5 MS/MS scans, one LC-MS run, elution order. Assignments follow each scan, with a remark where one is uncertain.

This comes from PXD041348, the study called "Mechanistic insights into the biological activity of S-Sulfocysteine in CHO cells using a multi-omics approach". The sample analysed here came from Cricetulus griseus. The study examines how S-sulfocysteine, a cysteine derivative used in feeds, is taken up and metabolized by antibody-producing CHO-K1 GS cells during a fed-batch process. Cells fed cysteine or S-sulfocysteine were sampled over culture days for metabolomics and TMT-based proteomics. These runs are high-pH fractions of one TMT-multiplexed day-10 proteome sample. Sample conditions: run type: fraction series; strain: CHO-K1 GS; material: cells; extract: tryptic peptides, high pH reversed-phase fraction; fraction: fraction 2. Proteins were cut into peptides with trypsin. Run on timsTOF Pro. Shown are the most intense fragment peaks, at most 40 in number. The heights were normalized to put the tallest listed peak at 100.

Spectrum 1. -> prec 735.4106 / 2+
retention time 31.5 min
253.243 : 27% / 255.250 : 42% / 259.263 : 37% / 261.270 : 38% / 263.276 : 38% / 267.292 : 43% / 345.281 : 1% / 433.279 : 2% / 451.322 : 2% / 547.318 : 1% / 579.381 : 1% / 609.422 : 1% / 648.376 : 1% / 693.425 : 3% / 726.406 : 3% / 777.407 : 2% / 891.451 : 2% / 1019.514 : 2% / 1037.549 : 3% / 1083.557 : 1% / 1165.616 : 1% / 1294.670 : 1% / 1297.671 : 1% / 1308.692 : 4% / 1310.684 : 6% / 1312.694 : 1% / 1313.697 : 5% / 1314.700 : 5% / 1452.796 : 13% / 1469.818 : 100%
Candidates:
1) [TMTpro]-QNTENQK[TMTpro], probability 90%
Modifications: a TMTpro tag on the N-terminus and a TMTpro tag on K7
Assignments:
253.243 : 27% (unassigned) / 255.250 : 42% (unassigned) / 259.263 : 37% (unassigned) / 261.270 : 38% (unassigned) / 263.276 : 38% (unassigned) / 267.292 : 43% (unassigned) / 345.281 : 1% (unassigned) / 433.279 : 2% (b1) / 451.322 : 2% (y1) / 547.318 : 1% (b2) / 579.381 : 1% (y2) / 609.422 : 1% (unassigned) / 648.376 : 1% (unassigned) / 693.425 : 3% (y3) / 726.406 : 3% (precursor-H2O++) / 777.407 : 2% (b4) / 891.451 : 2% (b5) / 1019.514 : 2% (b6) / 1037.549 : 3% (y6) / 1083.557 : 1% (unassigned) / 1165.616 : 1% (unassigned) / 1294.670 : 1% (unassigned) / 1297.671 : 1% (unassigned) / 1308.692 : 4% (unassigned) / 1310.684 : 6% (unassigned) / 1312.694 : 1% (unassigned) / 1313.697 : 5% (unassigned) / 1314.700 : 5% (unassigned) / 1452.796 : 13% (unassigned) / 1469.818 : 100% (precursor)

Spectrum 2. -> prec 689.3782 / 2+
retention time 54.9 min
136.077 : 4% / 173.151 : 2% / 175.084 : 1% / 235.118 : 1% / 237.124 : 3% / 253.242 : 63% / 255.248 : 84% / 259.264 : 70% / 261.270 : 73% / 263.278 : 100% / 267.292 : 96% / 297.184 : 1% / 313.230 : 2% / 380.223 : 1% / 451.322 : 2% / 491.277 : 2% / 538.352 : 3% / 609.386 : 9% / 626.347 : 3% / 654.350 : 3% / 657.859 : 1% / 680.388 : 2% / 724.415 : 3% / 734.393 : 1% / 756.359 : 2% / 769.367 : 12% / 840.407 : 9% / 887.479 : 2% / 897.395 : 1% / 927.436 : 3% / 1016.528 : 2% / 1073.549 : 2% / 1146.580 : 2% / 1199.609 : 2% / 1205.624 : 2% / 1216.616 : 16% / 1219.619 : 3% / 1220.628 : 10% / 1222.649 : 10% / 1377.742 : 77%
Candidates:
1) [TMTpro]-GEYDASK[TMTpro], probability 90%
Modifications: a TMTpro tag on the N-terminus and a TMTpro tag on K7
Assignments:
136.077 : 4% (Y immonium) / 173.151 : 2% (unassigned) / 175.084 : 1% (unassigned) / 235.118 : 1% (unassigned) / 237.124 : 3% (unassigned) / 253.242 : 63% (unassigned) / 255.248 : 84% (unassigned) / 259.264 : 70% (unassigned) / 261.270 : 73% (unassigned) / 263.278 : 100% (unassigned) / 267.292 : 96% (unassigned) / 297.184 : 1% (unassigned) / 313.230 : 2% (unassigned) / 380.223 : 1% (unassigned) / 451.322 : 2% (y1) / 491.277 : 2% (b2) / 538.352 : 3% (y2) / 609.386 : 9% (y3) / 626.347 : 3% (a3) / 654.350 : 3% (b3) / 657.859 : 1% (unassigned) / 680.388 : 2% (unassigned) / 724.415 : 3% (y4) / 734.393 : 1% (unassigned) / 756.359 : 2% (unassigned) / 769.367 : 12% (b4) / 840.407 : 9% (b5) / 887.479 : 2% (y5) / 897.395 : 1% (unassigned) / 927.436 : 3% (b6) / 1016.528 : 2% (y6) / 1073.549 : 2% (unassigned) / 1146.580 : 2% (unassigned) / 1199.609 : 2% (unassigned) / 1205.624 : 2% (unassigned) / 1216.616 : 16% (unassigned) / 1219.619 : 3% (unassigned) / 1220.628 : 10% (unassigned) / 1222.649 : 10% (unassigned) / 1377.742 : 77% (precursor)

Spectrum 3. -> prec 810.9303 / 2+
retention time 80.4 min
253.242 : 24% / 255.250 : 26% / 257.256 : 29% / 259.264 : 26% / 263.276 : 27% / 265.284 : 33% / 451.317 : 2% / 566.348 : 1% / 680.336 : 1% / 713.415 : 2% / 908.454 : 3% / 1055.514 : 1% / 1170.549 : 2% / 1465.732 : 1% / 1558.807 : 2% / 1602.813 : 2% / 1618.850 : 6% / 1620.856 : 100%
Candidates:
1) [TMTpro]-SC[Carbamidomethyl]QEVFDK[TMTpro], probability 90%
Modifications: a TMTpro tag on the N-terminus, carbamidomethylation on C2 and a TMTpro tag on K8
Assignments:
253.242 : 24% (unassigned) / 255.250 : 26% (unassigned) / 257.256 : 29% (unassigned) / 259.264 : 26% (unassigned) / 263.276 : 27% (unassigned) / 265.284 : 33% (unassigned) / 451.317 : 2% (y1) / 566.348 : 1% (y2) / 680.336 : 1% (b3) / 713.415 : 2% (y3) / 908.454 : 3% (b5) / 1055.514 : 1% (b6) / 1170.549 : 2% (b7) / 1465.732 : 1% (unassigned) / 1558.807 : 2% (unassigned) / 1602.813 : 2% (unassigned) / 1618.850 : 6% (unassigned) / 1620.856 : 100% (precursor)

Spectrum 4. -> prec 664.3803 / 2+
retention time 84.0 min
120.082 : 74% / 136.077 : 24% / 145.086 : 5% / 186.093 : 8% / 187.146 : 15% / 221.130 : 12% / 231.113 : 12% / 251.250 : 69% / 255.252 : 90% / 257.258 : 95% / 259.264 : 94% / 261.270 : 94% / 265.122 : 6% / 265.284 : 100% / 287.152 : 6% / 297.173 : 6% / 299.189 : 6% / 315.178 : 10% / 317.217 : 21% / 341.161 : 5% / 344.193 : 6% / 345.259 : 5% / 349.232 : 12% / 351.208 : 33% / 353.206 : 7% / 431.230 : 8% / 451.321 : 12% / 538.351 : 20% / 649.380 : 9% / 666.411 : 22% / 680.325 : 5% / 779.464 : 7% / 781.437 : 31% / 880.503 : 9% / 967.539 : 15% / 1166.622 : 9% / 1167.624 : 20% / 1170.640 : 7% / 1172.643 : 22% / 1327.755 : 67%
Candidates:
1) [TMTpro]-YVVISTADR, probability 55%
2) [TMTpro]-SDPGGASK[TMTpro] via the M+1 peak, probability 10%
Assignments under the best match:
120.082 : 74% (unassigned) / 136.077 : 24% (Y immonium) / 145.086 : 5% (unassigned) / 186.093 : 8% (unassigned) / 187.146 : 15% (unassigned) / 221.130 : 12% (unassigned) / 231.113 : 12% (unassigned) / 251.250 : 69% (unassigned) / 255.252 : 90% (unassigned) / 257.258 : 95% (unassigned) / 259.264 : 94% (unassigned) / 261.270 : 94% (unassigned) / 265.122 : 6% (unassigned) / 265.284 : 100% (unassigned) / 287.152 : 6% (unassigned) / 297.173 : 6% (unassigned) / 299.189 : 6% (unassigned) / 315.178 : 10% (unassigned) / 317.217 : 21% (unassigned) / 341.161 : 5% (unassigned) / 344.193 : 6% (unassigned) / 345.259 : 5% (unassigned) / 349.232 : 12% (unassigned) / 351.208 : 33% (unassigned) / 353.206 : 7% (unassigned) / 431.230 : 8% (unassigned) / 451.321 : 12% (unassigned) / 538.351 : 20% (unassigned) / 649.380 : 9% (unassigned) / 666.411 : 22% (b3) / 680.325 : 5% (unassigned) / 779.464 : 7% (unassigned) / 781.437 : 31% (unassigned) / 880.503 : 9% (unassigned) / 967.539 : 15% (unassigned) / 1166.622 : 9% (unassigned) / 1167.624 : 20% (unassigned) / 1170.640 : 7% (unassigned) / 1172.643 : 22% (unassigned) / 1327.755 : 67% (precursor)

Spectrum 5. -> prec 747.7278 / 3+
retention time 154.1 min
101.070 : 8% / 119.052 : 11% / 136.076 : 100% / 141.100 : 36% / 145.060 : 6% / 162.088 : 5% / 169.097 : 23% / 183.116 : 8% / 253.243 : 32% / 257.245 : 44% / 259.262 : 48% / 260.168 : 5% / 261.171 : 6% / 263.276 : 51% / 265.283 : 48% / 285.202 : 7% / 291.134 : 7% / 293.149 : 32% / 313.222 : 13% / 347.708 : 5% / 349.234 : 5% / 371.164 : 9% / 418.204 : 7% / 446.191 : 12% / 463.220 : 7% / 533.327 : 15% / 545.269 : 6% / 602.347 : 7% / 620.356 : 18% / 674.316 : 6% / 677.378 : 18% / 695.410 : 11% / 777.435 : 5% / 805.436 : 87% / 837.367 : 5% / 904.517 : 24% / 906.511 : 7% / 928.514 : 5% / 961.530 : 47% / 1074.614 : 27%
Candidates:
1) [TMTpro]-LDSGQVGLYPANYVEAIQ, probability 90%
Modifications: a TMTpro tag on the N-terminus
Assignments:
101.070 : 8% (Q immonium) / 119.052 : 11% (unassigned) / 136.076 : 100% (Y immonium) / 141.100 : 36% (unassigned) / 145.060 : 6% (internal SG) / 162.088 : 5% (unassigned) / 169.097 : 23% (internal PA) / 183.116 : 8% (unassigned) / 253.243 : 32% (unassigned) / 257.245 : 44% (unassigned) / 259.262 : 48% (unassigned) / 260.168 : 5% (unassigned) / 261.171 : 6% (unassigned) / 263.276 : 51% (unassigned) / 265.283 : 48% (unassigned) / 285.202 : 7% (unassigned) / 291.134 : 7% (unassigned) / 293.149 : 32% (unassigned) / 313.222 : 13% (unassigned) / 347.708 : 5% (unassigned) / 349.234 : 5% (unassigned) / 371.164 : 9% (unassigned) / 418.204 : 7% (unassigned) / 446.191 : 12% (unassigned) / 463.220 : 7% (internal YVEA) / 533.327 : 15% (b2) / 545.269 : 6% (internal PANYV) / 602.347 : 7% (b3-H2O) / 620.356 : 18% (b3) / 674.316 : 6% (internal PANYVE) / 677.378 : 18% (b4) / 695.410 : 11% (unassigned) / 777.435 : 5% (unassigned) / 805.436 : 87% (b5) / 837.367 : 5% (unassigned) / 904.517 : 24% (b6) / 906.511 : 7% (unassigned) / 928.514 : 5% (unassigned) / 961.530 : 47% (b7) / 1074.614 : 27% (b8)